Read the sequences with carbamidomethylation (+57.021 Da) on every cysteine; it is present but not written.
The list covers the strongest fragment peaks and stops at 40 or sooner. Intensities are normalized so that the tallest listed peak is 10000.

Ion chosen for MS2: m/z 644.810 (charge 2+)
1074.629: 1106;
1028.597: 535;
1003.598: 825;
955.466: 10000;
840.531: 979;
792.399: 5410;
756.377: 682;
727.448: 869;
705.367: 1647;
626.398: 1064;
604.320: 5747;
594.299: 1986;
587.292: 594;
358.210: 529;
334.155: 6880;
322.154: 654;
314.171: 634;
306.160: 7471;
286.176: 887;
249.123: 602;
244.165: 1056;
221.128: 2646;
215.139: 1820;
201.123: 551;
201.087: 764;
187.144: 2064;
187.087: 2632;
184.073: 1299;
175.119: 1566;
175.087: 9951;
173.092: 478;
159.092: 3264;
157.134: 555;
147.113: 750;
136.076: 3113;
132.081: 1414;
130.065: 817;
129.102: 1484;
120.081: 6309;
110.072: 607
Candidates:
1. FWYSTPFANR - confident
Mods: none | Chemical formula: C63H81N15O15 | Calculated monoisotopic mass: 1287.6037 Da | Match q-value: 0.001 | Protein match: Uncharacterized conserved protein (A0A0F7SEN9) | Location: 83-92 | Precursor neutral mass: 1287.605 Da | Peptide ends: one end was not made by the enzyme
Peak identities:
ion	m/z
y1	175.119
y5	604.320
y6	705.367
y7	792.399
y8	955.466
b2	334.155
y5-NH3	587.292
a2	306.160
Imm-F	120.081
Imm-Y	136.076
Imm-W	159.092

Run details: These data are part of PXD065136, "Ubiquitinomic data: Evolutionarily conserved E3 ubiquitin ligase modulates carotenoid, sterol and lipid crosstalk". The sample originates from Phaffia rhodozyma. Sample conditions: strain: CBS 6938; material: cells; time: 12 h culture; extract: K-ε-GG ubiquitin remnant peptide enrichment. Enzyme: trypsin. MS instrument: Q Exactive HF-X | fragmentation: HCD.